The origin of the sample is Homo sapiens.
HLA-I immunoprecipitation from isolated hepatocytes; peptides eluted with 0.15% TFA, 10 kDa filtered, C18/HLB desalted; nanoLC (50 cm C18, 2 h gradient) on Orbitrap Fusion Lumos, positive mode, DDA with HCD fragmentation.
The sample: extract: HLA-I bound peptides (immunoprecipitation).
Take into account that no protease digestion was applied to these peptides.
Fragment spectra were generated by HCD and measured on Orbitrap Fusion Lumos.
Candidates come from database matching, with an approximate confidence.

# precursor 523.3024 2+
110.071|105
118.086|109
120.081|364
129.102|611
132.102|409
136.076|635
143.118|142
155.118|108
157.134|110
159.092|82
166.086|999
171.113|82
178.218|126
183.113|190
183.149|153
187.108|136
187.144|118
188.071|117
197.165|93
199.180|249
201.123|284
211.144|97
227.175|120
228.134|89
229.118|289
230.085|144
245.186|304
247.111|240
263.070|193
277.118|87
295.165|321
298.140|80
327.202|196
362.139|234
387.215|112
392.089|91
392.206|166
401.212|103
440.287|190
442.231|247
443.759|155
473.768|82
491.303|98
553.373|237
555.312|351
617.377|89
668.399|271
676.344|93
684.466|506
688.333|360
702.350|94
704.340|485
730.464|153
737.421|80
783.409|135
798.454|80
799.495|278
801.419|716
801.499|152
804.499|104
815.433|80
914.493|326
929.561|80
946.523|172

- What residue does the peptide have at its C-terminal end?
  Leucine or isoleucine, i.e. L/I.

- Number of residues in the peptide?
  Peptide length = 9 residues.

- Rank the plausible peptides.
  VM(ox)DPTKILI (0.99)

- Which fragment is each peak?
  y1 (132.102), y2 (245.186), y6 (684.466), y7 (799.495), y8 (946.523), y8 2+ (473.768), b2 (247.111), b3 (362.139), b6 (688.333), b7 (801.419), b7 2+ (401.212), b8 (914.493), y2-H2O (227.175), b2-CH4SO (183.113), b3-CH4SO (298.140), b7-CH4SO (737.421), b7-H2O (783.409), b7-H2O 2+ (392.206), parent-CH4SO 2+ (491.303), PTK internal (327.202), PTKI internal (440.287), DPTK internal (442.231), PTKIL internal (553.373)

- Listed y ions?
  y1, y2, y6, y7 and y8.

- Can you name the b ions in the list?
  b2, b3, b6, b7 and b8.

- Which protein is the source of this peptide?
  PAN2-PAN3 deadenylation complex subunit PAN3 (PAN3, Q58A45), residues 640 to 648.

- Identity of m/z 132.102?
  At m/z 132.102 the ion is y1, which denotes the last residue (I), charge 1+.